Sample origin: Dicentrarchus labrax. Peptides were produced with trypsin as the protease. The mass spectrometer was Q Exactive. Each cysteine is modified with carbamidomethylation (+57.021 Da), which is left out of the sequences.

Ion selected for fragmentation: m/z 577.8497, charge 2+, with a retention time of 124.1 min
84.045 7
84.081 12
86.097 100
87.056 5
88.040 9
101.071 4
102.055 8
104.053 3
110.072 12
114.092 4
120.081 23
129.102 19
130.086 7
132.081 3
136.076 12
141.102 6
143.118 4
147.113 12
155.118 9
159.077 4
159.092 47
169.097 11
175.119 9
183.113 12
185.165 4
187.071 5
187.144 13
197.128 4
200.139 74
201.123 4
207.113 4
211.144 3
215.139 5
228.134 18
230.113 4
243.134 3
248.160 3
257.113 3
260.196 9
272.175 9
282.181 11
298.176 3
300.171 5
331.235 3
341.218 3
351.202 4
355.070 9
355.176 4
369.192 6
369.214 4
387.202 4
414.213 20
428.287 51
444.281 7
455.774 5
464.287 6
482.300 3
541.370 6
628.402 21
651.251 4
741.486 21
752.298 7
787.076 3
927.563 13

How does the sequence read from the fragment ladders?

The precursor, m/z 577.8497 with charge state 2+, has neutral mass 1153.685 Da.

Stepping through the y ions from the C-terminus, beginning from water plus a proton (19.018):
y1 147.113: +128.095 = K
y2 260.196: +113.083 = L/I
y3 331.235: +71.039 = A
y4 428.287: +97.052 = P
y5 541.370: +113.083 = L/I
y6 628.402: +87.032 = S
y7 741.486: +113.084 = L/I
y8 927.563: +186.077 = W
Difference between MH+ and the last y ion: 227.13 = a gap that may be A + R, or L/I + N, or Q + V (this step gives no order)

Starting from a proton (1.007), the b series reads from the N-terminus:
b2 228.134: +227.127 = a gap that may be A + R, or L/I + N, or Q + V (this step gives no order)
b3 414.213: +186.079 = W

Combined: [gap 227.127]WLSLPALK. These steps give only the mass of each gap. L is written for L/I.

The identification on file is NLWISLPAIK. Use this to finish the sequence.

227.127 Da is NL, whose residues add up to 227.127.
The peptide's calculated mass is 1153.686 Da.

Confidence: confident
Ions assigned: imm. L/I 86.10; a2 200.14; y4 428.29; imm. W 159.09; y7 741.49; y6 628.40; b3 414.21; y1-H2O 129.10; b2 228.13; y8 927.56; imm. K-NH3 84.08; internal IS-H2O 183.11; y1 147.11; internal PA 169.10; internal LPA 282.18; internal LW-CO 272.18; y2 260.20; y1-NH3 130.09; y5 541.37; internal WIS-H2O 369.19; y8^2 464.29; internal PA-CO 141.10; a1 87.06; internal LW 300.17; y8-NH3^2 455.77; internal SLPA 369.21; internal WIS 387.20; internal IS 201.12; internal LP 211.14; internal SLP 298.18; y3 331.24